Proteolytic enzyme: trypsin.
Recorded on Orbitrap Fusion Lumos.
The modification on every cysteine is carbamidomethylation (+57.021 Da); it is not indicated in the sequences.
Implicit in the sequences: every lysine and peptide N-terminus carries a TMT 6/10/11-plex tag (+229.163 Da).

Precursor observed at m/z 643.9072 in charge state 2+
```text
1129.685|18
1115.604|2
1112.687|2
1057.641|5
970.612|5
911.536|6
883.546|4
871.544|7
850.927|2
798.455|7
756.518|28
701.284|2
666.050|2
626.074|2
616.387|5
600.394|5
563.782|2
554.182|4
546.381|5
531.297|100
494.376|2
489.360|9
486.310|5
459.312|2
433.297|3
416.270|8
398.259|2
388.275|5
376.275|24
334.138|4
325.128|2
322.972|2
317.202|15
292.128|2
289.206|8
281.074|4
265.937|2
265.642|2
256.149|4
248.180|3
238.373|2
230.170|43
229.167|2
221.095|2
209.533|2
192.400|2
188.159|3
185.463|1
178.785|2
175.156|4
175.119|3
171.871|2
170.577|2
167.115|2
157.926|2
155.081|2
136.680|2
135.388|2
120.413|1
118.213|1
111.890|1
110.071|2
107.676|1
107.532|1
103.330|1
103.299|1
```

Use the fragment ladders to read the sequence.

Precursor record: m/z 643.9072 | charge 2+ | neutral mass 1285.800 Da.

In the y series, reading runs from the C-terminus and begins at water plus a proton (19.018):
y1 376.275: +357.257 = K(+229.16)
y2 489.360: +113.085 = L/I
y3 546.381: +57.021 = G
y5 756.518: +210.137 = a gap (could be L/I + P, in either order)
y6 871.544: +115.026 = D
y7 970.612: +99.068 = V
From: last y ion; to: whole peptide (MH+); difference: 316.20 = S with the terminal +229.16

b fragments, read from the N-terminus, starting with one proton (1.007):
b1 317.202: +316.195 = S with the terminal +229.16
b2 416.270: +99.068 = V
b3 531.297: +115.027 = D
b(n) 798.455: +267.158 = residues left unassigned
b(n) 911.536: +113.081 = L/I
MH+ less water exceeds the last b ion by 357.26, corresponding to K(+229.16)

Result: SVD(210.137 Da)GLK, incomplete where a mass is shown. L = Leu or Ile.

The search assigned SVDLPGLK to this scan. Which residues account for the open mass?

Gap 210.137 -> LP (210.137)
The peptide's calculated mass is 1285.801 Da.

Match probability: 98%
Peaks accounted for: 531.297 (b3) | 230.170 (tag ion) | 756.518 (y5) | 376.275 (y1) | 317.202 (b1) | 489.360 (y2) | 416.270 (b2) | 289.206 (a1) | 871.544 (y6) | 798.455 (b6) | 911.536 (b7) | 388.275 (a2) | 546.381 (y3) | 970.612 (y7) | 883.546 (a7) | 155.081 (int. PG) | 398.259 (b2-H2O)